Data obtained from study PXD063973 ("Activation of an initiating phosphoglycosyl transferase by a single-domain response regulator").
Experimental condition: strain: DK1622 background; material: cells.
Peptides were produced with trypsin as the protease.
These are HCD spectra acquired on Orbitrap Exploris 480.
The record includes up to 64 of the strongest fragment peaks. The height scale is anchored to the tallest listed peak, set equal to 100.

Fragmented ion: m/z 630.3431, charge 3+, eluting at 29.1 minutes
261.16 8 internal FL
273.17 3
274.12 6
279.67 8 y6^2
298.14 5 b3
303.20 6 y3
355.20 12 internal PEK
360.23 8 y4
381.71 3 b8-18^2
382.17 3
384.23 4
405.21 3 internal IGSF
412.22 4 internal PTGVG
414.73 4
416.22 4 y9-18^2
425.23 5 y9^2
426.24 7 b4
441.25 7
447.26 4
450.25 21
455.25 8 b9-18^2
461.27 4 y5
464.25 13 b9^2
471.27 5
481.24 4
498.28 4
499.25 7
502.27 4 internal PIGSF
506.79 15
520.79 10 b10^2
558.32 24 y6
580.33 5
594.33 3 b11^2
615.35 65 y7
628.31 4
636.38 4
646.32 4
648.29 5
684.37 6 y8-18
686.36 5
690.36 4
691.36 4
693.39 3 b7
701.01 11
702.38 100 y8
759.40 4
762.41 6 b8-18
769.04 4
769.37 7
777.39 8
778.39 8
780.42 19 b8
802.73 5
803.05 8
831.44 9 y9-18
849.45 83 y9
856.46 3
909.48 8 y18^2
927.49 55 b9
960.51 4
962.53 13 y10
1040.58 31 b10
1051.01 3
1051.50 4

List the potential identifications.
APEKPIGSFLFSGPTGVGK
Probability correct: 0.99

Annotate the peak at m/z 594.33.
Peak m/z 594.33 -> b11^2: the first 11 residues (APEKPIGSFLF), charge 2+.

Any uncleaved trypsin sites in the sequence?
Missed cleavages: none.

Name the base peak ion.
The peak at m/z 702.38 is assigned to y8, which represents the last 8 residues (SGPTGVGK), charge 1+.

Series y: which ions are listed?
y3, y4, y5, y6, y7, y8, y9, y10 and y18.